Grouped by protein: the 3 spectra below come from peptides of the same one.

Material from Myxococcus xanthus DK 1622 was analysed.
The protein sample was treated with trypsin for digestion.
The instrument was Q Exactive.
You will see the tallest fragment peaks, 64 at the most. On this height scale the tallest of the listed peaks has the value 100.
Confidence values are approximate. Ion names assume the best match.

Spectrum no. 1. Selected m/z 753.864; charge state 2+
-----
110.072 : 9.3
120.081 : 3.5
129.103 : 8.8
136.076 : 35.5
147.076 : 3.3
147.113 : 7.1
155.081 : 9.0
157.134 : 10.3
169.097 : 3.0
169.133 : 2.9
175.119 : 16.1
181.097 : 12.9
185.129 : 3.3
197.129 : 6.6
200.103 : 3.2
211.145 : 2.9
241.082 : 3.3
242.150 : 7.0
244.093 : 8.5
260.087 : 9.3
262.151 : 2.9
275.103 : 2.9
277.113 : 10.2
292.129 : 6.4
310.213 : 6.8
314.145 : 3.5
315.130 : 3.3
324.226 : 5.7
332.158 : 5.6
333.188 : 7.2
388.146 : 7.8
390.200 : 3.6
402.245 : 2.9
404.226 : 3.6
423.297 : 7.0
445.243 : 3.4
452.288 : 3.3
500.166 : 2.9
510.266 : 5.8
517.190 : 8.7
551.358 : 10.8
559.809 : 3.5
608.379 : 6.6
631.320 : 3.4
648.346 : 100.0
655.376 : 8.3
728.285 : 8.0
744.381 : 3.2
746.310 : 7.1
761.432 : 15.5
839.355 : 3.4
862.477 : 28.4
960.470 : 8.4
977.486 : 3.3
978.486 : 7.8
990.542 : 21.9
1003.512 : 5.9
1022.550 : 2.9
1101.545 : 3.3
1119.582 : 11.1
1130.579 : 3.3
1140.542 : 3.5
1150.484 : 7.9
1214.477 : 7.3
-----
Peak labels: y1 = 175.119; y2 = 262.151; y3 = 333.188; y4 = 404.226; y6 = 648.346; y7 = 761.432; y8 = 862.477; y9 = 990.542; y10 = 1119.582; b3 = 260.087; b4 = 388.146; b5 = 517.190; y6-NH3 = 631.320; b5-NH3 = 500.166; b7-H2O = 728.285; int. IP = 211.145; int. DQ = 244.093; Imm-F = 120.081
Top hit: SGDQEQTIPFAASR 0.99

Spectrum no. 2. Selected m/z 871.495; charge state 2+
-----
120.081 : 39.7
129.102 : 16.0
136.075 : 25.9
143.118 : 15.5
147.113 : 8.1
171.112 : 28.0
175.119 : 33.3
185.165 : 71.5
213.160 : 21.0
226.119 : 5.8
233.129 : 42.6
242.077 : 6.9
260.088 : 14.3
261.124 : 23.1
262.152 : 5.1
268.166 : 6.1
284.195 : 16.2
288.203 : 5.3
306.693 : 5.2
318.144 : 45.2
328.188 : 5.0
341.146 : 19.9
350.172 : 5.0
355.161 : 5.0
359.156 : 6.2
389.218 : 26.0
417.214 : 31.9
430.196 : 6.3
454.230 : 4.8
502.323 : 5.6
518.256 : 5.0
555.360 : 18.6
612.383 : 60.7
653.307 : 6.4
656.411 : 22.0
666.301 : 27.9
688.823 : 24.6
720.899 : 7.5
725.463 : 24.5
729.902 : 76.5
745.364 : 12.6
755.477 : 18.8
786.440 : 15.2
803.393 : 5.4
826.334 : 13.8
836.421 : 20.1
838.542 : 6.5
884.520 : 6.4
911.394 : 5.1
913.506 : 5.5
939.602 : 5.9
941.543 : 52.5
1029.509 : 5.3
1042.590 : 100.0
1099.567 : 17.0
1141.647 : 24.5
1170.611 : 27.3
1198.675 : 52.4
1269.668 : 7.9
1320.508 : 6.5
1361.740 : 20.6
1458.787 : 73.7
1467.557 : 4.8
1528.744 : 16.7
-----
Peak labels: y1 = 175.119; y2 = 288.203; y5 = 555.360; y6 = 656.411; y7 = 755.477; y8 = 884.520; y9 = 941.543; y10 = 1042.590; y11 = 1141.647; y12 = 1198.675; y13 = 1361.740; y14 = 1458.787; y14(2+) = 729.902; y15(2+) = 786.440; b2 = 171.112; b3 = 284.195; y14-H2O(2+) = 720.899; a2 = 143.118; int. PY-CO = 233.129; int. PY = 261.124; int. GPL = 268.166; int. PYG = 318.144; int. PYGV = 417.214; int. PYGVT = 518.256; Imm-Y = 136.075
Top hit: GLLPYGVTGEVTGPLLR 0.99
Probable second peptide in the scan: VIDGSVAADFTYEIIK, charge 2, m/z 870.96; its peaks: y1 = 147.113; b2 = 213.160; b3 = 328.188; y4 = 502.323; y7 = 913.506; y9 = 1099.567; y11 = 1269.668; y14 = 1528.744

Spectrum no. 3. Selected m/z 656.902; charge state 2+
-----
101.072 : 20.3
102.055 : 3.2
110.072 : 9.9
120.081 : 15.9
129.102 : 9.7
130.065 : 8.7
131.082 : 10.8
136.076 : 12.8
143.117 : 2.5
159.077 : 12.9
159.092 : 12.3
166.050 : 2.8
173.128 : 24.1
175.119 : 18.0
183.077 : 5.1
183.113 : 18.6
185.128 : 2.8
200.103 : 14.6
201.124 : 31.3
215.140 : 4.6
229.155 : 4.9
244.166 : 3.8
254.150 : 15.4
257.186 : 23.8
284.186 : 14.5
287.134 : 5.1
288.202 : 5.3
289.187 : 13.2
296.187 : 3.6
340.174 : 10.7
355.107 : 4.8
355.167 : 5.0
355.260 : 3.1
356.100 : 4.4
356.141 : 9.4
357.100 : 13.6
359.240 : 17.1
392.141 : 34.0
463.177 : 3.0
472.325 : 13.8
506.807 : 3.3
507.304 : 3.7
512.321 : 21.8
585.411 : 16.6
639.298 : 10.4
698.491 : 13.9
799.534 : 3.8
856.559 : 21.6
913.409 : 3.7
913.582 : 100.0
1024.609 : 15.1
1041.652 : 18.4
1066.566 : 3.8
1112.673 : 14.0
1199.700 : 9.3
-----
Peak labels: y1 = 175.119; y2 = 288.202; y3 = 359.240; y4 = 472.325; y5 = 585.411; y6 = 698.491; y7 = 799.534; y8 = 856.559; y9 = 913.582; y10 = 1041.652; y11 = 1112.673; y12 = 1199.700; b2 = 201.124; y10-NH3 = 1024.609; y10-H2O(2+) = 512.321; b2-H2O = 183.113; b3-H2O = 254.150; a2 = 173.128; a3 = 244.166; int. SA-CO = 131.082; int. SA = 159.077; int. LA = 185.128; int. AQ = 200.103; int. TL = 215.140; int. SAQ = 287.134; Imm-Q = 101.072
Top hit: LSAQGGTLLLALR 0.99

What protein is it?
Water stress and hypersensitive response domain-containing protein (MXAN_1312, Q1DCQ4).

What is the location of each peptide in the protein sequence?
LSAQGGTLLLALR (137-149), SGDQEQTIPFAASR (156-169), GLLPYGVTGEVTGPLLR (267-283).

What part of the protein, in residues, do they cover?
44 of the 298 residues, or 15%.